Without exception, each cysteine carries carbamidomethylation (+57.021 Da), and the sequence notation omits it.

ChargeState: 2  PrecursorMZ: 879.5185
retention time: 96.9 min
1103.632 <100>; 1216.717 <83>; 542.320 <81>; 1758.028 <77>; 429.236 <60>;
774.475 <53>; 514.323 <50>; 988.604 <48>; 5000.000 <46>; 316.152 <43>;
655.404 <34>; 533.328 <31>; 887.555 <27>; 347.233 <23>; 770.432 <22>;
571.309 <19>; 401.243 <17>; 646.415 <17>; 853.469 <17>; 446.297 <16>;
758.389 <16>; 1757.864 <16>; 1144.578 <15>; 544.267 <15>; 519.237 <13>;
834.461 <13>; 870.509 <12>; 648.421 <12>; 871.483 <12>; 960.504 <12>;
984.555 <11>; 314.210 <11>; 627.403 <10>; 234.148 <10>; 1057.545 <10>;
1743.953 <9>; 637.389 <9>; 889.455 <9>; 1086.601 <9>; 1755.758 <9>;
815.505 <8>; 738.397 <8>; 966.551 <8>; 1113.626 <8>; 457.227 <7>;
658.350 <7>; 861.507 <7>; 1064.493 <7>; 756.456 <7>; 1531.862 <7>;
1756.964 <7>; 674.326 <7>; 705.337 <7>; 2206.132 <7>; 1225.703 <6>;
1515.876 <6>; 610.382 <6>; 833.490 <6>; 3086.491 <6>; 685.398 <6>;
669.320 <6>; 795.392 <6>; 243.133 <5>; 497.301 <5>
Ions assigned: 234.15 y2 +SK, 347.23 y3 +I, 446.30 y4 +V, 533.33 y5 +S, 646.42 y6 +L, 774.48 y7 +Q, 887.56 y8 +L, 988.60 y9 +T, 1103.63 y10 +D, 1216.72 y11 +L, 1531.86 y14 +SDI, 314.21 b3 +LLS, 429.24 b4 +D, 542.32 b5 +I, 655.40 b6 +L, 770.43 b7 +D, 871.48 b8 +T, 984.56 b9 +L, 1225.70 b11 +QL, 756.46 y7-18, 1086.60 y10-17, 637.39 b6-18, 853.47 b8-18, 966.55 b9-18, 401.24 a4, 514.32 a5, 870.51 prec-18^2, 1758.03 prec, 316.15 internal-LSD, 457.23 internal-DILD
Shortlist:
#1 LLSDILDTLQLSVISK (confidence 0.99)
Mods: none
Chemical formula: C79H140N18O26
Monoisotopic mass: 1757.0186 Da
Mass error: +2.2 ppm
Matched intensity: 72%
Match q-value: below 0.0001
Measured neutral mass: 1757.022 Da
Residues the ladder does not order: S15-K16

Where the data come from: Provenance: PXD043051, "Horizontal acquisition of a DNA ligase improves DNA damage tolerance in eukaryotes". In terms of species, the sample is from Adineta vaga. Experimental condition: material: whole animal soluble protein extract. Digestion enzyme: trypsin. Data acquired on timsTOF Pro.